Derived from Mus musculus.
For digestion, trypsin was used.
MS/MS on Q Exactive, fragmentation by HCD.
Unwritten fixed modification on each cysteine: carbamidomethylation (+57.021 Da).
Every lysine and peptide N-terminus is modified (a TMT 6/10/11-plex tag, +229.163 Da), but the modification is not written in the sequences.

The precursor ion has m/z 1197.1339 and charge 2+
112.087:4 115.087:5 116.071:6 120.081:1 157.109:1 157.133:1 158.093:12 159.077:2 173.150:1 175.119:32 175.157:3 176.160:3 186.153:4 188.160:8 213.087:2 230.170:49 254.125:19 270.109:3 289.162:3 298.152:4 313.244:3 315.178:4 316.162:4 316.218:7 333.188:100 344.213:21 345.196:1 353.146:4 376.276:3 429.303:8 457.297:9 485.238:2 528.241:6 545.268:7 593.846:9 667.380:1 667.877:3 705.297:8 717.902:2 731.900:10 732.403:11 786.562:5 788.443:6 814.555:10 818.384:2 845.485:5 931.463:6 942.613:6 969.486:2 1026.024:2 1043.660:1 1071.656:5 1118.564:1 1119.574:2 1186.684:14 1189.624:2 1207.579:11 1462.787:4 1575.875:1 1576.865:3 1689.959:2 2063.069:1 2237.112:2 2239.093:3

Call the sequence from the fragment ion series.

In neutral form, the 2+ precursor at m/z 1197.1339 has a mass of 2392.253 Da.

The y series goes from the C-terminus, and its starting value is water plus a proton (19.018):
y1 175.119: +156.101 = R
y3 333.188: +158.069 = a gap that could be A + S, or G + T
y5 545.268: +212.080 = a gap that could be D + P
y6 705.297: +160.029 = C(+57.02)
y7 818.384: +113.087 = L/I
y8 931.463: +113.079 = L/I
y10 1207.579: +276.116 = a gap that could be E + F
Intact peptide (MH+) less the final y ion: 1185.68 = residues left unassigned

b series, read from the N-terminus, starting from a proton (1.007):
b1 344.213: +343.206 = N with the terminal +229.16
b2 457.297: +113.084 = L/I
b3 814.555: +357.258 = K(+229.16)
b4 942.613: +128.058 = Q
b5 1071.656: +129.043 = E
b6 1186.684: +115.028 = D
b8 1462.787: +276.103 = a gap that could be E + F
b9 1575.875: +113.088 = L/I

Partial sequence: NLKQED<276.103>LLC<212.080><158.069>R. L = Leu or Ile.

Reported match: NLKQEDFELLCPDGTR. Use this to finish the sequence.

FE weighs 276.111, for the gap of 276.103.
PD weighs 212.080, for the gap of 212.080.
GT weighs 158.069, for the gap of 158.069.
Its calculated mass is 2392.246 Da, and the precursor gives 2392.253.

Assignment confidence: 99%
Assignments: 112.09 immonium R-NH3 | 120.08 immonium F | 157.11 y1-H2O+ | 158.09 y1-NH3+ | 159.08 internal GT | 175.12 y1+ | 213.09 internal PD | 230.17 whole tag | 270.11 internal PDG | 315.18 y3-H2O+ | 316.16 y3-NH3+ | 316.22 a1+ | 333.19 y3+ | 344.21 b1+ | 429.30 a2+ | 457.30 b2+ | 528.24 y5-NH3+ | 545.27 y5+ | 705.30 y6+ | 731.90 b8++ | 732.40 b8++ M+1 | 786.56 a3+ | 788.44 b9++ | 814.56 b3+ | 818.38 y7+ | 931.46 y8+ | 942.61 b4+ | 1043.66 a5+ | 1071.66 b5+ | 1186.68 b6+ | 1207.58 y10+ | 1462.79 b8+ | 1575.88 b9+